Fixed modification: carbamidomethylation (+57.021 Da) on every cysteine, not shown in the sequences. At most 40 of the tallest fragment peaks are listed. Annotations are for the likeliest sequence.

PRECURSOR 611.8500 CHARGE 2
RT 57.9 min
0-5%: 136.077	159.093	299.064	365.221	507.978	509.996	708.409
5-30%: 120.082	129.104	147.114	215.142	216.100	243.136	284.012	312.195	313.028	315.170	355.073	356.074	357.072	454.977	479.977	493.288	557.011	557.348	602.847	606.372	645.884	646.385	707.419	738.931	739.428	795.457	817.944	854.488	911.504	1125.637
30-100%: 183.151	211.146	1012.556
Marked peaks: {"147.114": "y1", "365.221": "y3", "493.288": "y4", "606.372": "y5", "707.419": "y6", "854.488": "y7", "911.504": "y8", "1012.556": "y9", "1125.637": "y10", "211.146": "b2", "312.195": "b3", "129.104": "y1-18", "183.151": "a2", "602.847": "precursor-18^2+", "215.142": "internal IT", "120.082": "Imm-F"}
Suggested sequence: PITGFTLQFAK
Assignment confidence: very high, 99%
Other possibilities: none
Modifications: none; Theoretical neutral mass: 1221.6758 Da; Error: +7.9 ppm; Explained intensity: 65%; Bond coverage: 9 of 10; Protein: Platelet glycoprotein 4 (CD36, P16671); Protein positions: 375-385

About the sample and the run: The sample material stems from Homo sapiens. Fragmentation technique: HCD.